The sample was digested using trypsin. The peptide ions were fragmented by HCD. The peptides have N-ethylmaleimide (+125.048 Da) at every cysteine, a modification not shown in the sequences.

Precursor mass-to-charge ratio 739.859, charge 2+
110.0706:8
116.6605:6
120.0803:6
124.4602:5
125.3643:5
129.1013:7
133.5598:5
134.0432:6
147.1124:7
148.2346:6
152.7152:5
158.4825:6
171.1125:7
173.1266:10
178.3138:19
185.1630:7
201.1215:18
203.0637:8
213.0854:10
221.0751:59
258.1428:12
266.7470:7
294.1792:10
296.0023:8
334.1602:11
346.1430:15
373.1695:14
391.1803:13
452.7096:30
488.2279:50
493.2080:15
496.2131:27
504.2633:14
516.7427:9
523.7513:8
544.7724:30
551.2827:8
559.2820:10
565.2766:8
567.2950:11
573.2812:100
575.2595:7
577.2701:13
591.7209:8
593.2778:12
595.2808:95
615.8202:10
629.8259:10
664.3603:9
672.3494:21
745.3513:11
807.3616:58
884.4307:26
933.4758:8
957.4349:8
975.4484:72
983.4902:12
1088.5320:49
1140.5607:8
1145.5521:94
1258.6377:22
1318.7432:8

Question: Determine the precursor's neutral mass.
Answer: Take the m/z, subtract 1.00728, multiply what remains by 2, and you get 1477.703 Da.

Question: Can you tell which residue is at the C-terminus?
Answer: Aspartate, symbol D.

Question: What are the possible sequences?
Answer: TEHGAVPDPALGLSD [firm, 99%]

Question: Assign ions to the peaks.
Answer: y1 (134.0432) | y2 (221.0751) | y3 (334.1602) | y4 (391.1803) | y5 (504.2633) | y7 (672.3494) | y9 (884.4307) | y10 (983.4902) | b5 (496.2131) | b6 (595.2808) | b8 (807.3616) | b9++ (452.7096) | b10 (975.4484) | b10++ (488.2279) | b11 (1088.5320) | b11++ (544.7724) | b12 (1145.5521) | b12++ (573.2812) | b13 (1258.6377) | b13++ (629.8259) | y2-H2O (203.0637) | y4-H2O (373.1695) | b2-H2O (213.0854) | b6-H2O (577.2701) | b10-H2O (957.4349) | internal-AV (171.1125) | internal-LS-CO (173.1266) | internal-LS (201.1215) | internal-GLS (258.1428) | internal-PDPALG (551.2827) | immonium H (110.0706)

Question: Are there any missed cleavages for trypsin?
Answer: None.

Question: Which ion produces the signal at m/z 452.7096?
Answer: For m/z 452.7096, the assignment is b9++: the first 9 residues (TEHGAVPDP), charge 2+.

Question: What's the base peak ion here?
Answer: The peak at m/z 573.2812 is b12++: the first 12 residues (TEHGAVPDPALG), charge 2+.

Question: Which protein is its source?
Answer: Dipeptidyl aminopeptidase (FGENESH: predicted gene_9.36, A0A0K3CGM0, Rhodotorula toruloides), residues 980 to 994.